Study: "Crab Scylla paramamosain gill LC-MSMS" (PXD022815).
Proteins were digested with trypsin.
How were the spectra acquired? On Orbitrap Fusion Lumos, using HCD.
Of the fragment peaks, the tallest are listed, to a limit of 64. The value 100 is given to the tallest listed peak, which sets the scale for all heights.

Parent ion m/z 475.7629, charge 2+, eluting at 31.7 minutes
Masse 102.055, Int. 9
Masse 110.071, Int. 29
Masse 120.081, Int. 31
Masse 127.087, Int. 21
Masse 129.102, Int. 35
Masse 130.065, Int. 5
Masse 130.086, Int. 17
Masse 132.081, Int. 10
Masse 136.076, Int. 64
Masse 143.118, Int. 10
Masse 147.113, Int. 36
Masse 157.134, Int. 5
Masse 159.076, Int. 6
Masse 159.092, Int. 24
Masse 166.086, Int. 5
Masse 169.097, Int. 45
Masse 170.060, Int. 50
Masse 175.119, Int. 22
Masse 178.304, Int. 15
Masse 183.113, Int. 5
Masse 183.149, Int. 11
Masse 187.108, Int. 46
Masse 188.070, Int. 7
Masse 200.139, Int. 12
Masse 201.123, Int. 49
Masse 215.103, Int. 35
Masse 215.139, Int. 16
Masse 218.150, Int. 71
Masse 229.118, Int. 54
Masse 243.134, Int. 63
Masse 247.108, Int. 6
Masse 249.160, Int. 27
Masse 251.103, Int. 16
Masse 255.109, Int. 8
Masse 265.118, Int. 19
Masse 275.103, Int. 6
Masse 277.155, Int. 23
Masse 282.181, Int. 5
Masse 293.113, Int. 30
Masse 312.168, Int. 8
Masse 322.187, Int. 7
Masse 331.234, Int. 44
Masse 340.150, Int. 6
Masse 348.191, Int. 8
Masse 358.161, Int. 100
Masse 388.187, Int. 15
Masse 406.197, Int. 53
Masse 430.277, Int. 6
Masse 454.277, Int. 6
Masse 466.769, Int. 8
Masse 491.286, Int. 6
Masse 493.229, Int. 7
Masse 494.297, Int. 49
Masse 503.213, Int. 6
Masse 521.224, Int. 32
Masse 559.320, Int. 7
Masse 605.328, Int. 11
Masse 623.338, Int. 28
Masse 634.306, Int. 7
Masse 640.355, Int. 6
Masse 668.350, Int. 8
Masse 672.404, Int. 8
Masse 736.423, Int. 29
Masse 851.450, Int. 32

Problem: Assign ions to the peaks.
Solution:
147.113 → y1
218.150 → y2
331.234 → y3
494.297 → y4
623.338 → y5
736.423 → y6
851.450 → y7
215.103 → b2
129.102 → y1-H2O
130.086 → y1-NH3
200.139 → y2-H2O
201.123 → y2-NH3
605.328 → y5-H2O
187.108 → a2
340.150 → DLE-H2O internal
348.191 → YLA internal
358.161 → DLE internal
388.187 → LEY-H2O internal
406.197 → LEY internal
521.224 → DLEY internal
102.055 → imm E
136.076 → imm Y

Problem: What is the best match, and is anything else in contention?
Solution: VDLEYLAK (confident)